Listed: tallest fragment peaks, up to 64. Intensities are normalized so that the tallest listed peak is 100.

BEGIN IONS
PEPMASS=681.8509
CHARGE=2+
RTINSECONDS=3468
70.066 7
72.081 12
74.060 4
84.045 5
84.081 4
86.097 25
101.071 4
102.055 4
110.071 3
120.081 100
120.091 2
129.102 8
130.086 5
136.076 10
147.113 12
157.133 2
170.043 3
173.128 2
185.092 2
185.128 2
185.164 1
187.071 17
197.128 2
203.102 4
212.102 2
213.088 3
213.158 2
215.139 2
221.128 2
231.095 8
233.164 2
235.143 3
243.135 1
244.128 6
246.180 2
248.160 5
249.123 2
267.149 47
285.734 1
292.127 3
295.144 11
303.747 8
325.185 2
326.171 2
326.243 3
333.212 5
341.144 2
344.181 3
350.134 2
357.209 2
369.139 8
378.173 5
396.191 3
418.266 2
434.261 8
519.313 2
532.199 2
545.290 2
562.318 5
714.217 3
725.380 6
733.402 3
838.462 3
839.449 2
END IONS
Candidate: FFTELYQTSVK
Conf.: 99%
Modifications: none | Formula: C65H95N13O19 | Backbone bonds with an ion: 9 of 10 | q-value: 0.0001 | Observed mass: 1361.687 Da | Residues the ladder does not order: none
What each peak is:
mz,ion
72.081,immonium V
74.060,immonium T
84.045,immonium E-H2O
84.081,immonium K-NH3
86.097,immonium L/I
101.071,immonium Q
102.055,immonium E
120.081,immonium F
129.102,y1-H2O
130.086,y1-NH3
136.076,immonium Y
147.113,y1
203.102,TE-CO internal
213.088,TE-H2O internal
215.139,EL-CO internal
221.128,FT-CO internal
231.095,TE internal
243.135,EL internal
246.180,y2
249.123,FT internal
267.149,a2
292.127,YQ internal
295.144,b2
326.171,TEL-H2O internal
333.212,y3
344.181,TEL internal
396.191,b3
434.261,y4
545.290,y5-NH3
562.318,y5
725.380,y6
838.462,y7

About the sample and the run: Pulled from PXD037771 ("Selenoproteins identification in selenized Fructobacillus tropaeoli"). The sample originates from Fructobacillus tropaeoli. Sample conditions: strain: CRL 2034; material: cell-free extract; medium: MRSf; time: 24 h growth; extract: size-exclusion chromatography selenium peak fraction, trypsin digest. The proteins had been digested by trypsin. The fragmentation method was HCD, and the measurements were made on Q Exactive HF.